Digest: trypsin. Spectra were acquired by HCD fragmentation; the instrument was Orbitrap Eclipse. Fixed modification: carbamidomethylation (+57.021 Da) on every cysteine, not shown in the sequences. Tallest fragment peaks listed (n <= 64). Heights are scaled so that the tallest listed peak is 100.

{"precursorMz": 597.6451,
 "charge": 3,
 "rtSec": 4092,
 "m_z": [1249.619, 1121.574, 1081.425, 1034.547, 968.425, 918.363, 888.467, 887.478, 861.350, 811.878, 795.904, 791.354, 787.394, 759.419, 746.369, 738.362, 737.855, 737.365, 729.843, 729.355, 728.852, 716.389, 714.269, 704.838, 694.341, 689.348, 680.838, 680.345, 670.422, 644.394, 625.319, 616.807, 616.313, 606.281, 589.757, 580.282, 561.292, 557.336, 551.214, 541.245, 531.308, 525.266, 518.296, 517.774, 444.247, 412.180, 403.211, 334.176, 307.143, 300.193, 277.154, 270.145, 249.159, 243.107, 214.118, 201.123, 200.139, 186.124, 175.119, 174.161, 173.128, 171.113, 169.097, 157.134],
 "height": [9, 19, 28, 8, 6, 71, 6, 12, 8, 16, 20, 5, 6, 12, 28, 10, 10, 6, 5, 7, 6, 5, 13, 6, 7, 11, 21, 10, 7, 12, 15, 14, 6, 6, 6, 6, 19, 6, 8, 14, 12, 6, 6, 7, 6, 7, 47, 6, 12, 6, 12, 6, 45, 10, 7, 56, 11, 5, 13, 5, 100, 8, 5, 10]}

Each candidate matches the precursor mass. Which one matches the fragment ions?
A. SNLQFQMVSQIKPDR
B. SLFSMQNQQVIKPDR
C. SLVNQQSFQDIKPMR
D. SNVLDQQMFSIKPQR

Result: C, SLVNQQSFQDIKPMR.

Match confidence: near certain
Peak labels:
173.128: a_2+
175.119: y_1+
186.124: internal VN-CO
201.123: b_2+
214.118: internal VN
243.107: internal NQ
300.193: b_3+
403.211: y_3+
444.247: y_7++
517.774: y_8++
525.266: b_5-NH3+
531.308: y_4+
561.292: y_9++
616.313: y_10-H2O++
616.807: y_10-NH3++
625.319: y_10++
644.394: y_5+
680.345: y_11-H2O++
680.838: y_11-NH3++
689.348: y_11++
737.365: y_12-H2O++
737.855: y_12-NH3++
738.362: y_12-NH3++ iso1
746.369: y_12++
759.419: y_6+
787.394: y_13-NH3++
795.904: y_13++
887.478: y_7+
1034.547: y_8+
1121.574: y_9+
1249.619: y_10+